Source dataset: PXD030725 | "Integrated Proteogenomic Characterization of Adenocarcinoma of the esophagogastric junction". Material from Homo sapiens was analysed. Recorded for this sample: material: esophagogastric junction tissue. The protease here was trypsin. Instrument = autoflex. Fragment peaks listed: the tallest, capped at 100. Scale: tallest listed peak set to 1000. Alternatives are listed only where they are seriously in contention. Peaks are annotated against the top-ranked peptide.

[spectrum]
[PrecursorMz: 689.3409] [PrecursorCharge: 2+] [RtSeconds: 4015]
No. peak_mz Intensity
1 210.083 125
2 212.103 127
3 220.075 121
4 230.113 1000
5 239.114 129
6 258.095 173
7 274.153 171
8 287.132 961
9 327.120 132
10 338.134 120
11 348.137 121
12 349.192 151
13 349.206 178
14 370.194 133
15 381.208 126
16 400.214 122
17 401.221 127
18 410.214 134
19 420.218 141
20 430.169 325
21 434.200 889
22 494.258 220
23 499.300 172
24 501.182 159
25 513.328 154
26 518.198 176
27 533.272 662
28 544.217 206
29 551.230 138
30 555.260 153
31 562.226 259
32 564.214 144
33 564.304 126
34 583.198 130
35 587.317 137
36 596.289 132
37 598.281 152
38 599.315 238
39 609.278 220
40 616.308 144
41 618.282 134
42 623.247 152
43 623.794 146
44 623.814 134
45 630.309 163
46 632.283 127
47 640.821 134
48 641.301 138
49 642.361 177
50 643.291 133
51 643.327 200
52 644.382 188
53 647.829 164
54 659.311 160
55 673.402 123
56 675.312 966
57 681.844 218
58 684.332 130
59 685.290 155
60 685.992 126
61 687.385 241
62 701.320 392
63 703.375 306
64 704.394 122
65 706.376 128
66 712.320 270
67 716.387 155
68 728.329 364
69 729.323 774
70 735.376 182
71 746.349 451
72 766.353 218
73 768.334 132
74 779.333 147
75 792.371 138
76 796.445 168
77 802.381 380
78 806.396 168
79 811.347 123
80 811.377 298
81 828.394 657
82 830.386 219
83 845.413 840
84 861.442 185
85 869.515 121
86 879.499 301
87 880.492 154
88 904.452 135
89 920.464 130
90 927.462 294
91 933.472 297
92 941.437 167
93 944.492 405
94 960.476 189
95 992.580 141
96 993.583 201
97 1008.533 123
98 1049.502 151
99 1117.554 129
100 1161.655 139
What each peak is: 230.11 is y(2) +PN, 287.13 is y(3) +G, 434.20 is y(4) +F, 533.27 is y(5) +V, 703.38 is y(7) +AV, 562.23 is b(5), 675.31 is b(6) +L, 746.35 is b(7) +A, 845.41 is b(8) +V, 944.49 is b(9) +V, 212.10 is y(2)-H2O, 430.17 is b(4)-H2O, 544.22 is b(5)-H2O, 728.33 is b(7)-H2O, 729.32 is b(7)-NH3, 828.39 is b(8)-NH3, 927.46 is b(9)-NH3
Proposed peptides:
1) MTNTNLAVVFGPN | 99%
Formula: C60H96N16O19S
Calculated mass: 1376.6758 Da
Precursor error: -6.2 ppm
Matched intensity: 41%
Bond coverage: 7 of 12
Measured neutral mass: 1376.667 Da
Stretches of unproven order: M1-N5, P12-N13